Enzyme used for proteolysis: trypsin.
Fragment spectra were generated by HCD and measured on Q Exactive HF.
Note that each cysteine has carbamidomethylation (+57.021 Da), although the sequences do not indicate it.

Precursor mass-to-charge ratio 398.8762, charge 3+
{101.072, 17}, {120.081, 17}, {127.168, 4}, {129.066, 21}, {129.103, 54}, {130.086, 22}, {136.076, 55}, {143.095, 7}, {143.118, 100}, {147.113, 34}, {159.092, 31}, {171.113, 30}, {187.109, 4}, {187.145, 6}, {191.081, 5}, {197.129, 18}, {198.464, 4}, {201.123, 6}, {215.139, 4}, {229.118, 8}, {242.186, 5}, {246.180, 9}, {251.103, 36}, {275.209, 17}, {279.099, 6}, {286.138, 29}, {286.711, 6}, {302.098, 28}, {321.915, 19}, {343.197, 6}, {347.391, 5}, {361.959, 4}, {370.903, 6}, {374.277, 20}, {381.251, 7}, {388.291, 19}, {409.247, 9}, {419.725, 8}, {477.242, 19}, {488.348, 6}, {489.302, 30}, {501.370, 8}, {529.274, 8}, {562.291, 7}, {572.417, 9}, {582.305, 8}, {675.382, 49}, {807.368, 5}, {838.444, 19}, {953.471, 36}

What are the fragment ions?
101.07 is a2, 129.07 is b2, 129.10 is y1-H2O, 130.09 is y1-NH3, 136.08 is Y immonium, 143.12 is internal-GL-CO, 147.11 is y1, 159.09 is W immonium, 171.11 is internal-GL, 201.12 is internal-LD-CO, 229.12 is internal-LD, 246.18 is y2, 251.10 is internal-DY-CO, 279.10 is internal-DY, 286.14 is internal-GLD, 343.20 is internal-DKV, 374.28 is y3, 419.73 is y6(2+), 477.24 is y7(2+), 489.30 is y4, 529.27 is internal-WDKV, 562.29 is y9(2+), 675.38 is y5, 838.44 is y6, 953.47 is y7

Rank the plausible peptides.
AGLDYWDKVK (99%)

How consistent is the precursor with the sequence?
The m/z calculates to 398.8766, so the error is -1.1 ppm.

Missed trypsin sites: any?
1, after K8.

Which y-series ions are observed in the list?
y1, y2, y3, y4, y5, y6, y7 and y9.